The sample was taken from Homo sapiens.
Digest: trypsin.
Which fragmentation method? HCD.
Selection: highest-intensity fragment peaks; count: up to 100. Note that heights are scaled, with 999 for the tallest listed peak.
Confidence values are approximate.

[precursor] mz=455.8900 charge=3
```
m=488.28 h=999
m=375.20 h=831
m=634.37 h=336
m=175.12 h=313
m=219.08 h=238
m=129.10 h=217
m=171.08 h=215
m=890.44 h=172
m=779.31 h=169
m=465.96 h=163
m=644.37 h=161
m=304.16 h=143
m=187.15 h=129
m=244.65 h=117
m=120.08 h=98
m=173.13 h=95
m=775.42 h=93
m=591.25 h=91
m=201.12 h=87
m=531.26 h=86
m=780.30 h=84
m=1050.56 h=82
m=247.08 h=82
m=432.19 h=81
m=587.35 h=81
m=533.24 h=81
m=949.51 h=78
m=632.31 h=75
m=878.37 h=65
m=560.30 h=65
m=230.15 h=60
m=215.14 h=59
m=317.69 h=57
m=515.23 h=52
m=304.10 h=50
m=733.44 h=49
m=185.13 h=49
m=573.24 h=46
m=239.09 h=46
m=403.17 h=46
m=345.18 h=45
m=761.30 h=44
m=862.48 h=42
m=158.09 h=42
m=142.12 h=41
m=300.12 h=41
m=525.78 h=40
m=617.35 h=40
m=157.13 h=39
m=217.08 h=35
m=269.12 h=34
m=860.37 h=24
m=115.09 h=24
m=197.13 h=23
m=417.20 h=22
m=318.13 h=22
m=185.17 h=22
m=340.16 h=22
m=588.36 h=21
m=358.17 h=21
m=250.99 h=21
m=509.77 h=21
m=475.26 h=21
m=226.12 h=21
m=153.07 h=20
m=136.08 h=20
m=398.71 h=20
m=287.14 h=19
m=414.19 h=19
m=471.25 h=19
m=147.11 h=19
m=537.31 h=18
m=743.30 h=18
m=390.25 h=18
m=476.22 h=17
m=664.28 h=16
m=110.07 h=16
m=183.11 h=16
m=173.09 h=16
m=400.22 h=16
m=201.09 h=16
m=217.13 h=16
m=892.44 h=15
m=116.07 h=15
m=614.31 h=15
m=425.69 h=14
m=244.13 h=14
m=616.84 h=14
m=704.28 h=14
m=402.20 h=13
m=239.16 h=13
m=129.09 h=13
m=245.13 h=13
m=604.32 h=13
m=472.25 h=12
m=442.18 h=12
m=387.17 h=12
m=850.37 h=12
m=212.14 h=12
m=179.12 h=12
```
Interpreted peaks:
m/z 175.12: y1 +R
m/z 304.16: y2 +E
m/z 375.20: y3 +A
m/z 488.28: y4 +I
m/z 244.65: y4²⁺
m/z 587.35: y5 +V
m/z 644.37: y6 +G
m/z 775.42: y7 +M
m/z 890.44: y8 +N[+0.9840]
m/z 509.77: y9²⁺ +K
m/z 560.30: y10²⁺ +T
m/z 247.08: b2 +DM
m/z 476.22: b4 +TK
m/z 591.25: b5 +N[+0.9840]
m/z 779.31: b7 +MG
m/z 878.37: b8 +V
m/z 158.09: y1-NH3
m/z 287.14: y2-NH3
m/z 358.17: y3-NH3
m/z 471.25: y4-NH3
m/z 573.24: b5-H2O
m/z 704.28: b6-H2O
m/z 761.30: b7-H2O
m/z 860.37: b8-H2O
m/z 219.08: a2
m/z 157.13: IA-CO internal
m/z 173.09: AE-CO internal
m/z 185.13: IA internal
m/z 201.09: AE internal
m/z 212.14: TK-H2O internal
m/z 230.15: TK internal
m/z 244.13: KN[+0.9840] internal
m/z 304.10: N[+0.9840]MG internal
m/z 345.18: TKN[+0.9840] internal
m/z 403.17: N[+0.9840]MGV internal
m/z 432.19: KN[+0.9840]MG internal
Top candidate: DMTKN[+0.9840]MGVIAER
Assignment confidence: 0.99
Chemical formula: C55H96N16O20S2
Monoisotopic mass: 1364.6428 Da
Explained intensity: 59%
Bonds covered: 10 of 11
Protein: Anoctamin-6 (ANO6, Q4KMQ2)
Observed mass: 1364.648 Da
Residues the ladder does not order: D1-M2